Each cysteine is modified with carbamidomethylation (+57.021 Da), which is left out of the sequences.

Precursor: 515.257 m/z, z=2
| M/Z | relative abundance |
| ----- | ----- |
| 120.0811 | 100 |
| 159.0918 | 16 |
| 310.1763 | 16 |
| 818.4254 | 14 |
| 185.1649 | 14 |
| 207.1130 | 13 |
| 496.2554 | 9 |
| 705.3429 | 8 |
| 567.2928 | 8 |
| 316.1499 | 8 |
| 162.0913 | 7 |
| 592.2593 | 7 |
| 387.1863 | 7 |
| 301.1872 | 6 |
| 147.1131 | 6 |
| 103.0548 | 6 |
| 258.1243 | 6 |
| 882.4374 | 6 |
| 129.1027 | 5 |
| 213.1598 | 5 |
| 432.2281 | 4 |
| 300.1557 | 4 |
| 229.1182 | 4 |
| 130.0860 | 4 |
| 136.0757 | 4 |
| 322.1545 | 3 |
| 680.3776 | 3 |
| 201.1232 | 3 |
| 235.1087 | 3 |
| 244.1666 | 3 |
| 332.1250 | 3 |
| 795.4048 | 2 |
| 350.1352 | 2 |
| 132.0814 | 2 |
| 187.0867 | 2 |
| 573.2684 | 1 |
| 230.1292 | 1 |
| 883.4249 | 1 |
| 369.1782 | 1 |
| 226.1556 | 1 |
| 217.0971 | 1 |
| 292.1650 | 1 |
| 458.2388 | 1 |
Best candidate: FSDIAWYK 0.99
Modified residues: none
Theoretical neutral mass: 1028.4967 Da
Backbone bonds with an ion: 7 of 7
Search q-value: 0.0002
Measured neutral mass: 1028.499 Da
Marked peaks: imm. F = 120.0811 | y_1-H2O = 129.1027 | y_1-NH3 = 130.0860 | imm. Y = 136.0757 | y_1 = 147.1131 | imm. W = 159.0918 | internal DI-CO = 201.1232 | a_2 = 207.1130 | b_2-H2O = 217.0971 | internal DI = 229.1182 | internal AW-CO = 230.1292 | b_2 = 235.1087 | internal AW = 258.1243 | y_2-H2O = 292.1650 | internal DIA = 300.1557 | y_2 = 310.1763 | internal SDI = 316.1499 | b_3-H2O = 332.1250 | b_3 = 350.1352 | internal SDIA = 387.1863 | y_3 = 496.2554 | y_4 = 567.2928 | y_5 = 680.3776 | y_6 = 795.4048 | y_7 = 882.4374
Probably co-isolated: VIILCMGPK [z=2] - b_2 = 213.1598 | y_2 = 244.1666 | y_3 = 301.1872 | y_4 = 432.2281 | y_5 = 592.2593 | y_6 = 705.3429 | y_7 = 818.4254

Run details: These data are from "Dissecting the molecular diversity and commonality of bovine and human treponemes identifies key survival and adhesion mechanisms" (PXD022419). The sample: organism: Treponema pedis; material: cell pellet. The digest was prepared with trypsin. Source instrument: Q Exactive.